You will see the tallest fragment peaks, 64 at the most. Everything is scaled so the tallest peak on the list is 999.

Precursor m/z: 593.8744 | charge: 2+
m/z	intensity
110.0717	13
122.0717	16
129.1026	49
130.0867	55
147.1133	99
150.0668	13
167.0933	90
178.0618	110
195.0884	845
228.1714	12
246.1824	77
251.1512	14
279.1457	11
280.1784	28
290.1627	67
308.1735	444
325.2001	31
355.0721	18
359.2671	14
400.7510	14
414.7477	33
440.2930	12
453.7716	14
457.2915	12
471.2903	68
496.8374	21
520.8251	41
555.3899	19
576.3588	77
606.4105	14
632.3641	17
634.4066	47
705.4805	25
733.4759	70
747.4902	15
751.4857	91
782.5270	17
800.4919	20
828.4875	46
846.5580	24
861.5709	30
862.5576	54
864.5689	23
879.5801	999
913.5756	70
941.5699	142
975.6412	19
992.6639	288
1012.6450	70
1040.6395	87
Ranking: {"GHLPARPVIVK": 0.99}
Modified residues: none
Calculated mass: 1185.7346 Da
Share of listed intensity explained: 87%
Bonds covered: 7 of 10
Organism: Drosophila melanogaster
Measured neutral mass: 1185.734 Da
Order not shown by the fragments: G1-H2, A5-R6, P7-V8
Assigned peaks: H immonium = 110.0717, y1-18 = 129.1026, y1-17 = 130.0867, y1 = 147.1133, a2 = 167.0933, b2 = 195.0884, y2-18 = 228.1714, y2 = 246.1824, HL internal = 251.1512, a3 = 280.1784, b3-18 = 290.1627, b3 = 308.1735, PAR internal = 325.2001, y3 = 359.2671, b8^2 = 414.7477, y8^2 = 440.2930, b9^2 = 471.2903, y9^2 = 496.8374, b10^2 = 520.8251, y5 = 555.3899, b6 = 632.3641, PARPVI internal = 634.4066, y7 = 782.5270, a8 = 800.4919, b8 = 828.4875, y8-17 = 862.5576, y8 = 879.5801, a9 = 913.5756, b9 = 941.5699, y9-17 = 975.6412, y9 = 992.6639, a10 = 1012.6450, b10 = 1040.6395

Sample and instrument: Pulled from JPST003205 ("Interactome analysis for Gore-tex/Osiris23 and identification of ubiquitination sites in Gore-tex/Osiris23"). The sample was obtained from Drosophila melanogaster. Sample details: strain: Schneider 2 (S2) cells; material: cultured cells; medium: Sf-900II serum-free medium. For digestion, trypsin was used.